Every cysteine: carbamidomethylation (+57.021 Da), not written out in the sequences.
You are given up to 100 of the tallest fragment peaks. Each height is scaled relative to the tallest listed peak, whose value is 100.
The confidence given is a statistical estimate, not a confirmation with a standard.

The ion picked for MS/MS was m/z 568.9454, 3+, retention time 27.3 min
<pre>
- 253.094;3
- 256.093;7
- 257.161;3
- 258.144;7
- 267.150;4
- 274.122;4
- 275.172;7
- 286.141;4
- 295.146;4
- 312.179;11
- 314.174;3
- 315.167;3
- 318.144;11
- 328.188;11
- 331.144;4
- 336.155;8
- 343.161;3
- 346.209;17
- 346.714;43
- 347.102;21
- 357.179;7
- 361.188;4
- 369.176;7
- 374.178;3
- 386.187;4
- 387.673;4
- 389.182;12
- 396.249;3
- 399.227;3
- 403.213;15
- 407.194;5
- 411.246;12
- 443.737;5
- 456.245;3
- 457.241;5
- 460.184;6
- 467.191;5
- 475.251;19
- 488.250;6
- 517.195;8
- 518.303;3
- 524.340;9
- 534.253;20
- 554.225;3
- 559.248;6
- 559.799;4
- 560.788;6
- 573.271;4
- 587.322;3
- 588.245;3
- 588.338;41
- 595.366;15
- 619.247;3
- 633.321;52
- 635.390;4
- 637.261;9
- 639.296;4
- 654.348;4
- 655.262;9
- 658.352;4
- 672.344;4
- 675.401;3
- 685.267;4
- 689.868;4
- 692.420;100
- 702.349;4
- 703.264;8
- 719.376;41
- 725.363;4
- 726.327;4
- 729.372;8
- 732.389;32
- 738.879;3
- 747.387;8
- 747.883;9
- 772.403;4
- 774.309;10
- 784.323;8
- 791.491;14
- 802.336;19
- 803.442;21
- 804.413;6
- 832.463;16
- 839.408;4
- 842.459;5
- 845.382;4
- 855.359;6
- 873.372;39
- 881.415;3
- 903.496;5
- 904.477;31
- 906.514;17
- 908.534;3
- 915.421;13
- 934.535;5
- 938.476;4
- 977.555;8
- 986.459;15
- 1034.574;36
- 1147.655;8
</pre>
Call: VDHDSTFALMLEAQK
Match probability: 0.99
Modified residues: none; Calculated mass: 1703.8189 Da; Intensity explained: 31%; Backbone bonds with an ion: 10 of 14; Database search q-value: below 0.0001; Measured neutral mass: 1703.814 Da; Order taken from the database: V1-D4, Q14-K15
Matched peaks:
257.161: y2-H2O
258.144: y2-NH3
275.172: y2
314.174: int. LEA
318.144: int. STF-H2O
336.155: int. STF
346.209: y3
374.178: int. MLE
407.194: int. STFA
443.737: y8-NH3++
457.241: y4-H2O
467.191: b4
475.251: y4
554.225: b5
559.248: b10++
588.338: y5
637.261: b6-H2O
655.262: b6
702.349: y6-NH3
719.376: y6
784.323: b7-H2O
802.336: b7
832.463: y7
845.382: a8
855.359: b8-H2O
873.372: b8
903.496: y8
986.459: b9
Likely co-fragmented peptide: LVDACLGADVPALVHR, 3+, precursor 569.31. Ions: y2 312.179, b3 328.188, b4 399.227, y3 411.246, y5 595.366, y6 692.420, y7 791.491, y8 906.514, b9 915.421, y9 977.555, y10 1034.574, y11 1147.655

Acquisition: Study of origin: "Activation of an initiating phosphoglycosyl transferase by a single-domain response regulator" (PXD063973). Species: Myxococcus xanthus DK 1622. Sample details: strain: DK1622 background; material: cells. Peptides were produced with trypsin as the protease. Acquired on Orbitrap Exploris 480 with HCD.